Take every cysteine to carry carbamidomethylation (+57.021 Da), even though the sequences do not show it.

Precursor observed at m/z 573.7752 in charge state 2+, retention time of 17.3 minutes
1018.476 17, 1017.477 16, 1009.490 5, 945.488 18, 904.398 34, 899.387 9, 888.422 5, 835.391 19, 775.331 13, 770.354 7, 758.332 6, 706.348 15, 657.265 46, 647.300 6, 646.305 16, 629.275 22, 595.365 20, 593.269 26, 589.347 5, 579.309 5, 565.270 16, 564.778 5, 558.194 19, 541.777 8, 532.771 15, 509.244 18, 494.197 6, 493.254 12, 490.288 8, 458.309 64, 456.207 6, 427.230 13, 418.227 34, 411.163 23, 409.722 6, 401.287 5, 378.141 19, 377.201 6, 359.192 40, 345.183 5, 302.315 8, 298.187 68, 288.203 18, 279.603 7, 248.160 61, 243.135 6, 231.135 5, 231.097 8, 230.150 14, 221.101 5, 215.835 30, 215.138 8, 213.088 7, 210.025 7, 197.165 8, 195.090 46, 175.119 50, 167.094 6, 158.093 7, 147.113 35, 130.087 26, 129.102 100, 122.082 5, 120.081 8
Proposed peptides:
  HGTDM[+15.9949]VIETK [confident]
Modified residues: oxidation on M5
Formula: C47H79N13O18S
Calculated mass: 1145.5387 Da
Error: -2.5 ppm
Matched intensity: 51%
Bond coverage: 8 of 9
Protein match: Mucin-2 (Fcgbpl1, E9PVG8)
Protein positions: 934-943
Organism: Mus musculus
Neutral mass: 1145.536 Da
Order taken from the database: T3-D4
Identified fragments: 129.10 y(1)-H2O+; 248.16 y(2)+; 195.09 b(2)+; 657.27 b(6)+; 359.19 y(3)-H2O+; 147.11 y(1)+; 593.27 b(6)-CH4SO+; 130.09 y(1)-NH3+; 411.16 b(4)+; 629.28 a(6)+; 558.19 b(5)+; 835.39 b(8)-CH4SO+; 945.49 y(9)-CH4SO+; 565.27 parent-NH3++; 706.35 b(7)-CH4SO+; 230.15 y(2)-H2O+; 899.39 b(8)+; 541.78 parent-CH4SO++; 490.29 y(4)+; 770.35 b(7)+; 279.60 b(5)++; 167.09 a(2)+; 494.20 b(5)-CH4SO+; 377.20 y(3)+; 1009.49 y(9)+; 231.14 y(2)-NH3+; 564.78 parent-H2O++; 589.35 y(5)+

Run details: The biological material was derived from Mus musculus. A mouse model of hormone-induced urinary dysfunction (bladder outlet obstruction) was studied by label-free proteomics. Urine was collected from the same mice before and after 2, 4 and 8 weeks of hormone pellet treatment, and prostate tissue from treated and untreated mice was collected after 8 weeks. Experimental condition: material: urine; treatment: untreated (before hormone pellet); time: 0 weeks. Enzymatic digestion was performed using trypsin. How were the spectra acquired? On Q Exactive, using HCD.